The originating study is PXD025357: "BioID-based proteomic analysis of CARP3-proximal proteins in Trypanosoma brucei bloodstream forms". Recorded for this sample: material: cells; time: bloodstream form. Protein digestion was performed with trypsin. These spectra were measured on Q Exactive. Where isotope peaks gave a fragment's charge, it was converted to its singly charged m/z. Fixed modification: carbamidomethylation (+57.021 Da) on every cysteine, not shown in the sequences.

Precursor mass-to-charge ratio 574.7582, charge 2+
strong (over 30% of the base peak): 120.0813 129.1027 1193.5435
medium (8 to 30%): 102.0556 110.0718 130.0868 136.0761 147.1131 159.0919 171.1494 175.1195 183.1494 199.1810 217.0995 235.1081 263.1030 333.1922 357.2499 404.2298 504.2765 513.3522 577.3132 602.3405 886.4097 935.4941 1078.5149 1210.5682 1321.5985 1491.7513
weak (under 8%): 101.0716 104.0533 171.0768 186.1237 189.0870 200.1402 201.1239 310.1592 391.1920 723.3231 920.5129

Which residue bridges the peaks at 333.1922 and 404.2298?
Gap 71.0376: alanine (A), residue mass 71.0371.

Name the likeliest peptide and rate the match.
FDTSYMAWK [very high]

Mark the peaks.
120.0813 imm. F, 129.1027 y1-H2O, 136.0761 imm. Y, 147.1131 y1, 235.1081 a2, 886.4097 y7, 130.0868 y1-NH3, 263.1030 b2, 159.0919 imm. W, 333.1922 y2, 404.2298 y3, 189.0870 TS internal, 104.0533 imm. M, 171.0768 TS-H2O internal

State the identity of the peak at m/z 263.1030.
The identity of the m/z 263.1030 peak is b2: the first 2 residues (FD), charge 1+.

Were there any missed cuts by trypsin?
Missed cleavages: none.

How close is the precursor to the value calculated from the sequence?
By calculation the m/z is 574.7577, which means an error of +0.9 ppm.

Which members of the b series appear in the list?
b2.